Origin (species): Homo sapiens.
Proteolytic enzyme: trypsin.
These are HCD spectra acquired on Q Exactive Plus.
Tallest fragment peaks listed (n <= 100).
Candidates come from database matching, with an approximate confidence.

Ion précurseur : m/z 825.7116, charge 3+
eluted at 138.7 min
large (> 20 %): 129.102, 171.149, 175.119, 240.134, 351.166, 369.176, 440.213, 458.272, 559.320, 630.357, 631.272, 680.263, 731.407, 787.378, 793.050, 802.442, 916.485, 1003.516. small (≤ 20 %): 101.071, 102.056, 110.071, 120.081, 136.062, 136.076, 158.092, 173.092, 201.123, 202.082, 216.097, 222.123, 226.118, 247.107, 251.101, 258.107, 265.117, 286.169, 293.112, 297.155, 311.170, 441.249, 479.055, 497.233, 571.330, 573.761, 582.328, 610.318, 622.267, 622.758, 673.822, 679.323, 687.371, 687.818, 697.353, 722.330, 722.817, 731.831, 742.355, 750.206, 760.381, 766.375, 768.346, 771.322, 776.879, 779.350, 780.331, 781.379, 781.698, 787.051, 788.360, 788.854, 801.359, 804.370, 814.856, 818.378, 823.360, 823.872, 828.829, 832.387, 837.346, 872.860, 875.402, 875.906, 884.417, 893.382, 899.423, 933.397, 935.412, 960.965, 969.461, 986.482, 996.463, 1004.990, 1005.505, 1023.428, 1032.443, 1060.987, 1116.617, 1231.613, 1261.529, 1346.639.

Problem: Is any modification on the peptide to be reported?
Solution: Yes. Present: cyclisation to pyroglutamate on the N-terminus and phosphorylation on S9.

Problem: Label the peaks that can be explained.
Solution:
ion	m/z
y1 +R	175.119
y4 +PSV	458.272
y5 +T	559.320
y6 +A	630.357
y7 +T	731.407
y8 +A	802.442
y9 +N	916.485
y10 +S	1003.516
y12 +DL	1231.613
y13 +D	1346.639
y13^2	673.822
y14^2 +H	742.355
y17^2 +SQS(ph)	933.397
b2 +(pyro)-QK	240.134
b3 +E	369.176
b4 +A	440.213
b5 +G	497.233
b6 +L	610.318
b7 +S	697.353
b11^2	622.758
b12^2 +D	680.263
b14^2 +LS	780.331
b15^2 +N	837.346
b16^2 +A	872.860
y1-NH3	158.092
y4-NH3	441.249
y10-NH3	986.482
y15-H3PO4^2	776.879
y17-H3PO4^2	884.417
y19-H3PO4^2	969.461
y20-H3PO4^2	1004.990
b2-H2O	222.123
b3-H2O	351.166
b6-NH3^2	297.155
b11-H3PO4^2	573.761
b12-H3PO4	1261.529
b12-H3PO4^2	631.272
b13-H3PO4^2	687.818
b14-H2O^2	771.322
b15-H3PO4^2	788.360
b15-NH3^2	828.829
b16-H3PO4^2	823.872
a6	582.328
parent-H3PO4^3	793.050
AT internal	173.092
LS internal	201.123
SN internal	202.082
SQ internal	216.097
EAG internal	258.107
imm Q	101.071
imm E	102.056
imm H	110.071
b15-H3PO4^2 M+1	788.854

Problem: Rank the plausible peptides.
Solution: (pyro)-QKEAGLSQS(ph)HDDLSNATATPSVR (prob. 0.95)

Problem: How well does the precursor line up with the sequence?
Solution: Using the theoretical m/z of 825.7098, one obtains an error of +2.2 ppm.

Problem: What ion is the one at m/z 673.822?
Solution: Assignment for m/z 673.822: y13^2, i.e. the last 13 residues (DDLSNATATPSVR), charge 2+.

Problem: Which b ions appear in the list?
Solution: b2, b3, b4, b5, b6, b7, b11, b12, b14, b15 and b16.